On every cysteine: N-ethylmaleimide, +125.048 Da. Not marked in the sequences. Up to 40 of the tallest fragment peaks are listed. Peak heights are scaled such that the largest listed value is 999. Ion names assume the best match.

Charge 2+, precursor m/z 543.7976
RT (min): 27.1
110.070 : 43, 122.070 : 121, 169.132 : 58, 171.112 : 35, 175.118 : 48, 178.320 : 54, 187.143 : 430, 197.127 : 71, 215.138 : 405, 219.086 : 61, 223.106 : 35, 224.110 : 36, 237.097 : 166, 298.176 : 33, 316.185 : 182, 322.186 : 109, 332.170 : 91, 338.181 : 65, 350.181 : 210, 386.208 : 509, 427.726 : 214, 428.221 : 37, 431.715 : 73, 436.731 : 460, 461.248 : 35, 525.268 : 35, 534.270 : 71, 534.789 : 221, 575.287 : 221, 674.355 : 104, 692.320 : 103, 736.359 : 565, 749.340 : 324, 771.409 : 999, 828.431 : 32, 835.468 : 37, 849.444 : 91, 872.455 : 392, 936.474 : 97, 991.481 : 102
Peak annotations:
ion	m/z
y(7)	771.409
y(7)^2+	386.208
y(8)^2+	436.731
a(2)	187.143
b(2)	215.138
y(8)	872.455
precursor-H2O^2+	534.789
y(5)	575.287
y(8)-H2O^2+	427.726
b(3)	316.185
y(6)	674.355
b(2)-H2O	197.127
y(1)	175.118
y(8)-NH3^2+	428.221
y(4)	461.248
b(3)-H2O	298.176
Sequence: TLTPVNASQR
Confidence: 99%
Not ruled out: none
Modified residues: none | Molecular formula: C45H79N15O16 | Precursor error: -2.1 ppm | Bonds covered: 6 of 9 | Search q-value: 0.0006 | Order not shown by the fragments: T1-L2, A7-Q9

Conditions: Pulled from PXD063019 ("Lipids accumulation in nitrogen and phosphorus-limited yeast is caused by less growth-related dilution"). Organisms in this study: Yarrowia lipolytica and Rhodotorula toruloides. Sample details: strain: IFO0880; material: cells; method: label-free data-dependent acquisition, Orbitrap Fusion Lumos. The sample was digested using trypsin. Acquired with HCD fragmentation.